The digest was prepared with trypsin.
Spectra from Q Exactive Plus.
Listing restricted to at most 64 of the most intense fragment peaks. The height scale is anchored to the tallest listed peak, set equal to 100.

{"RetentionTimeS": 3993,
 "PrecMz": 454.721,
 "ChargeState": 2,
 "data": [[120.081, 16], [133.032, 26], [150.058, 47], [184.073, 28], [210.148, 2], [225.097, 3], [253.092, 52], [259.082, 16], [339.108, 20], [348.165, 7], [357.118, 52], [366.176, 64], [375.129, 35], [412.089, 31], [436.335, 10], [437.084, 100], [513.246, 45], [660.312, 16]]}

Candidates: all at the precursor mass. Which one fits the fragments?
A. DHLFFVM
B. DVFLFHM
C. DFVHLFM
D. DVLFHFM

Choose A, DHLFFVM.

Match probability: 99%
Peak assignments:
ion	m/z
immonium F	120.081
y_1	150.058
a_2	225.097
b_2	253.092
b_3-18	348.165
b_3	366.176
b_4	513.246
b_5	660.312